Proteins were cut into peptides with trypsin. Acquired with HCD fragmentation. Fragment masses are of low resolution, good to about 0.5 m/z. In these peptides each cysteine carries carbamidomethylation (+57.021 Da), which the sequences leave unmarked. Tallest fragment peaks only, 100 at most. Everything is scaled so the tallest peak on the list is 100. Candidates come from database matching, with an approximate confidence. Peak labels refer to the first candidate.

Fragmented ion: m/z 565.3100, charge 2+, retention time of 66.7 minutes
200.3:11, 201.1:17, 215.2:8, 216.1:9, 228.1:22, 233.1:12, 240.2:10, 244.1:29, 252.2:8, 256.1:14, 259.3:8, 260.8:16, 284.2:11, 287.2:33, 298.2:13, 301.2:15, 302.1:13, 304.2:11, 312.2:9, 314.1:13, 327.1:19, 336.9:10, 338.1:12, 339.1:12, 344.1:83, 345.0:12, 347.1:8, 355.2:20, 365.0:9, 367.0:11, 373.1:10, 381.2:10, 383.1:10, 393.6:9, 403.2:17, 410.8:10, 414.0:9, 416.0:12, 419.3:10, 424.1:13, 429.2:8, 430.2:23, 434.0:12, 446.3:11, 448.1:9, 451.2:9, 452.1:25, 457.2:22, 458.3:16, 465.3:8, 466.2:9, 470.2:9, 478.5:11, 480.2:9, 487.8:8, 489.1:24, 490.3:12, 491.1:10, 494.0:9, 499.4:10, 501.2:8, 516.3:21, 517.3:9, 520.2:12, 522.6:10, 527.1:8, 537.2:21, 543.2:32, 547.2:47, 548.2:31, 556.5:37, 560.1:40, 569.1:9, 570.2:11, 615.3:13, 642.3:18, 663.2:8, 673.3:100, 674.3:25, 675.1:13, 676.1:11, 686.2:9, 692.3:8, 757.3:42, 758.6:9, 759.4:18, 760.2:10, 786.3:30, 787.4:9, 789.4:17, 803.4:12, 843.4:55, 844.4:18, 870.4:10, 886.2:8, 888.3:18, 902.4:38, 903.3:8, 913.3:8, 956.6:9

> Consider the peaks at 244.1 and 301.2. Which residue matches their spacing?
A residue mass of 57.0, that of glycine (G), matches the observed gap of 57.1.

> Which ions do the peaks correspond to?
244.1 [y2 +PK], 301.2 [y3 +G], 489.1 [y5 +GM], 560.1 [y6 +A], 673.3 [y7 +L], 786.3 [y8 +I], 843.4 [y9 +G], 287.2 [b2 +[Acetyl]-MI], 344.1 [b3 +G], 457.2 [b4 +I], 570.2 [b5 +L], 429.2 [a4], 556.5 [parent-H2O²⁺], 674.3 [y7 iso1], 787.4 [y8 iso1], 844.4 [y9 iso1]

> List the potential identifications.
1. [Acetyl]-MIGILAGMGPK (very strong, 99%)

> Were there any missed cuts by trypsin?
No, none.

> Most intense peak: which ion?
At m/z 673.3: y7, corresponding to the last 7 residues (LAGMGPK), charge 1+.

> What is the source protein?
Broad specificity amino-acid racemase RacX (racX, P32960), residues 1 to 11.

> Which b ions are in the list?
b2, b3, b4 and b5.